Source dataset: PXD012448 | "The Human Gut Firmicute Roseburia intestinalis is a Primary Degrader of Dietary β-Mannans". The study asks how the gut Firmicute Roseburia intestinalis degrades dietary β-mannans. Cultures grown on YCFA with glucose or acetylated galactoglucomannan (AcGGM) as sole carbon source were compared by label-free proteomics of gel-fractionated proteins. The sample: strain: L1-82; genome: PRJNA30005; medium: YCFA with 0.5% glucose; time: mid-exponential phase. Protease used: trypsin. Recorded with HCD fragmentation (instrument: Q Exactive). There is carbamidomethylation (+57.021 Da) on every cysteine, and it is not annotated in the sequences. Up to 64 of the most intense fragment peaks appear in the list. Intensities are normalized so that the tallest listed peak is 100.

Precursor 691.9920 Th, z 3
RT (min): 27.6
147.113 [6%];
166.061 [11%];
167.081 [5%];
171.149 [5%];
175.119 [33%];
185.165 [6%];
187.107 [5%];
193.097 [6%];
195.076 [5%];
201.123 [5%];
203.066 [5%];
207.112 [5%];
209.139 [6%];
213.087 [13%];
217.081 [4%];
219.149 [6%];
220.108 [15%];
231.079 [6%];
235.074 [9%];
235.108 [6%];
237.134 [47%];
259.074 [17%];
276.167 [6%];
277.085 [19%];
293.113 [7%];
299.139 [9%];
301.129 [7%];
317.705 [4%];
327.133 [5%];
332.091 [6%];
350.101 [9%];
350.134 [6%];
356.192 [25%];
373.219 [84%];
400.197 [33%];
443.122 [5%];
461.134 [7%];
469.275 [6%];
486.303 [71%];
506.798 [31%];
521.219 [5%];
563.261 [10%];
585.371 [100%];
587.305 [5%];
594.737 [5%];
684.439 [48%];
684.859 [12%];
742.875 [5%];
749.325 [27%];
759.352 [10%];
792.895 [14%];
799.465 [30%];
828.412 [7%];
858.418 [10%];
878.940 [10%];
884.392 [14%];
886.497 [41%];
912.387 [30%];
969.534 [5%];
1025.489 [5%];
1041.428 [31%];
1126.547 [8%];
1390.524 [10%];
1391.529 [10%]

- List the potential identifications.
  VHYYEGYEM[Oxidation]SDVVLPTR (confidence 99%)

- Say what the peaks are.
  585.371 [y5+], 373.219 [y3+], 486.303 [y4+], 684.439 [y6+], 237.134 [b2+], 886.497 [y8+], 400.197 [b3+], 175.119 [y1+], 1041.428 [b8+], 912.387 [b7+], 799.465 [y7+], 749.325 [b6+], 356.192 [y3-NH3+], 277.085 [int EM[Oxidation]], 259.074 [int EM[Oxidation]-H2O], 884.392 [a7+], 1391.529 [b11+ isotope], 563.261 [b4+], 1390.524 [b11+], 350.101 [int M[Oxidation]SD], 235.074 [int M[Oxidation]S], 299.139 [int YY-CO], 293.113 [int YE], 301.129 [int HY], 350.134 [int YEG], 276.167 [y2+], 332.091 [int M[Oxidation]SD-H2O], 209.139 [a2+], 469.275 [y4-NH3+], 203.066 [int SD], 969.534 [y9-CH4SO+], 327.133 [int YY], 594.737 [b9++], 521.219 [b8++]